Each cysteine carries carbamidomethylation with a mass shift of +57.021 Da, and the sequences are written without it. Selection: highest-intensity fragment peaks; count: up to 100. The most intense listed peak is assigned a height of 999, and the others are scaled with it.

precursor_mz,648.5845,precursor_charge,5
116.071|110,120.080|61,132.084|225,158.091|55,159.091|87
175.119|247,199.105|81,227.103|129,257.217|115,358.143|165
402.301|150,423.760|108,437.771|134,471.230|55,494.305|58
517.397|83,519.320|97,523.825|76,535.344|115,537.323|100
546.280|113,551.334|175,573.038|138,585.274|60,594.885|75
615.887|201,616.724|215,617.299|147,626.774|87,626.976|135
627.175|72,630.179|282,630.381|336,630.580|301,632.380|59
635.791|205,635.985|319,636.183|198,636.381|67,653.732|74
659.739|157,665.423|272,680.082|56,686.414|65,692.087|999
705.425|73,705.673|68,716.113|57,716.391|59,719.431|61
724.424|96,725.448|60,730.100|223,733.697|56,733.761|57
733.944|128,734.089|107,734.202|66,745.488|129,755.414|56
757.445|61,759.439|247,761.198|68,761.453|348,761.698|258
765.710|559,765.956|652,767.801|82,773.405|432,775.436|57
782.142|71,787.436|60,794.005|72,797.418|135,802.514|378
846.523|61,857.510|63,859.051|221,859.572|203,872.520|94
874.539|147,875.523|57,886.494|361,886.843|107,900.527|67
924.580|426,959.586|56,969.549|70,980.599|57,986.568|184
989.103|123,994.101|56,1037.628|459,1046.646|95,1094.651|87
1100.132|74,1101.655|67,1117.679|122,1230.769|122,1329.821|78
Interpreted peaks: 158.091 (y1-NH3); 159.091 (imm. W); 175.119 (y1); 227.103 (int(PE)); 358.143 (int(PME)); 402.301 (int(QLK[Dimethyl:2H(4)])); 471.230 (int(PMEI)); 517.397 (b4-CH4SO); 523.825 (y9^2); 535.344 (y14^3); 546.280 (y4); 573.038 (y15^3); 585.274 (int(PMEIN)); 615.887 (y11^2); 616.724 (y16^3); 635.791 (prec-CH4SO^5); 635.985 (prec-CH4SO^5 13C); 636.183 (prec-CH4SO^5 13C2); 636.381 (prec-CH4SO^5 13C3); 659.739 (y17^3); 665.423 (y12^2); 692.087 (y18^3); 716.391 (y6); 730.100 (y19^3); 745.488 (y13^2); 767.801 (y20^3); 773.405 (y7); 794.005 (y14-NH3^2); 802.514 (y14^2); 859.051 (y15^2); 886.494 (y8); 886.843 (y23^3); 924.580 (y16^2); 980.599 (y17-NH3^2); 989.103 (y17^2); 1037.628 (y18^2); 1046.646 (y9); 1094.651 (y19^2); 1101.655 (b9-CH4SO); 1117.679 (y10); 1230.769 (y11); 1329.821 (y12)
Proposed peptides:
#1 [Dimethyl:2H(4)]-M[Oxidation]QLK[Dimethyl:2H(4)]PMEINPEMLNK[Dimethyl:2H(4)]VLAK[Dimethyl:2H(4)]LGVAGQWR - 70%
#2 [Dimethyl:2H(4)]-MQLK[Dimethyl:2H(4)]PM[Oxidation]EINPEMLNK[Dimethyl:2H(4)]VLAK[Dimethyl:2H(4)]LGVAGQWR - 20%
The doubt is over which residue is modified.
Protein match: Ubiquitin carboxyl-terminal hydrolase isozyme L1 (Uchl1, Q9R0P9)

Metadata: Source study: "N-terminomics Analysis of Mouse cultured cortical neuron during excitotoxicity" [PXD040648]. Organism: Mus musculus. Recorded for this sample: strain: C57BL/6; material: primary cortical neurons (embryonic, 7 days in vitro); medium: neurobasal medium with B27; extract: N-terminal peptide enrichment (TAILS); fraction: fraction 2. The protein sample was treated with trypsin for digestion. Instrument: LTQ Orbitrap (fragmentation by HCD).